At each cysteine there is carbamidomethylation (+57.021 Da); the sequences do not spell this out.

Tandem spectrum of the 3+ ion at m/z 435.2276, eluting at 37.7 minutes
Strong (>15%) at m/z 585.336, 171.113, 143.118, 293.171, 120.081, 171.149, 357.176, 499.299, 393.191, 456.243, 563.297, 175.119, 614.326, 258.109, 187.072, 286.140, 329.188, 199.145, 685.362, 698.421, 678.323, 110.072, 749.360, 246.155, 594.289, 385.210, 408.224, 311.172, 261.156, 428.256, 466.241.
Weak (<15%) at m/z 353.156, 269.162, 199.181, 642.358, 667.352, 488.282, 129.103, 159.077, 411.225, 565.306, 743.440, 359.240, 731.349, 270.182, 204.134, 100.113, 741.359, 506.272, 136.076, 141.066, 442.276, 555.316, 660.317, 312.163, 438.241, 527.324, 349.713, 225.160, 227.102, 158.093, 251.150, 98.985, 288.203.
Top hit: VVADAVADGLM(ox)AR
Probability correct: 99%
Chemical formula: C54H94N16O19S
Monoisotopic mass: 1302.6602 Da
Error: +0.6 ppm
Share of listed intensity explained: 43%
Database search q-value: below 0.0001
From protein: Small ribosomal subunit protein uS2 (rpsB, Q0RDQ4)
Residues: 216-228
Observed mass: 1302.661 Da
Residues the ladder does not order: none
Annotated peaks: y1-NH3 (158.093), a2 (171.149), y1 (175.119), b2 (199.145), y2 (246.155), int(ADA) (258.109), b3 (270.182), int(VAD) (286.140), int(VADA) (357.176), b4 (385.210), y3 (393.191), b5-H2O (438.241), y4-CH4SO (442.276), b5 (456.243), y5-CH4SO (499.299), y4 (506.272), b6 (555.316), y5 (563.297), y12-NH3²⁺ (594.289), y6-CH4SO (614.326), y6-H2O (660.317), y6 (678.323), y7-CH4SO (685.362), y7-H2O (731.349), y7 (749.360)
Probably mixed in: SQHLVFGEFGGK, 3+, precursor 435.89. Ions: y2 (204.134), y3 (261.156), b3 (353.156), y4 (408.224), b4 (466.241), b5 (565.306), y7 (741.359)

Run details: Sample organism: Frankia alni ACN14a. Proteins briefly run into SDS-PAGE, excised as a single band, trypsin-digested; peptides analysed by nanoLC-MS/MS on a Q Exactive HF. The protein sample was treated with trypsin for digestion.